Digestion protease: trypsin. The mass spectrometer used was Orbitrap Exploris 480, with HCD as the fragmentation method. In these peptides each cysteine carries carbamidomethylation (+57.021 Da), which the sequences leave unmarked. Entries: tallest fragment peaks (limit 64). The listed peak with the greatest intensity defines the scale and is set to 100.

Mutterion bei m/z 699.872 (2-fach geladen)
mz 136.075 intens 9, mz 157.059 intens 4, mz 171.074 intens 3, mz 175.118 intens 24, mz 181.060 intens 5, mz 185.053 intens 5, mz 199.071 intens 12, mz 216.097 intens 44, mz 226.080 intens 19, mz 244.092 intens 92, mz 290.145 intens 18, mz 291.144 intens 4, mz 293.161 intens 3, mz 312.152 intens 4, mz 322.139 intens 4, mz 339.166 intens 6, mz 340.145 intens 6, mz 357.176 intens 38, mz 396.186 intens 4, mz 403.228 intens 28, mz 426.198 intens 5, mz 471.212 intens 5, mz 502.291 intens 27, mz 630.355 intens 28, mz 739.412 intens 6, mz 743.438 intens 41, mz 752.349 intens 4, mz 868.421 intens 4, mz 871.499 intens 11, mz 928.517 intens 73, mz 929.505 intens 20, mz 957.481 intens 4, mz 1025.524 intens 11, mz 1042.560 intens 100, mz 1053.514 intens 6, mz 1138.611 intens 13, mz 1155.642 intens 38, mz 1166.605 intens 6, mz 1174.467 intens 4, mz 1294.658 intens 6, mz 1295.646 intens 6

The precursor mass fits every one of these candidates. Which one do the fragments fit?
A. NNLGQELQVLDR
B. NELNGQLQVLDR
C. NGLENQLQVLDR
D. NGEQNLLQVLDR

The peptide is NELNGQLQVLDR (B). The matched b and y ions number 6 for A, 11 for B, 7 for C and 6 for D.

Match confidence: 99%
Fragment assignments: 175.118 y(1) | 290.145 y(2) | 403.228 y(3) | 630.355 y(5) | 743.438 y(6) | 871.499 y(7) | 928.517 y(8) | 1042.560 y(9) | 1155.642 y(10) | 244.092 b(2) | 357.176 b(3) | 1025.524 y(9)-NH3 | 1138.611 y(10)-NH3 | 226.080 b(2)-H2O | 339.166 b(3)-H2O | 340.145 b(3)-NH3 | 752.349 b(7)-NH3 | 216.097 a(2)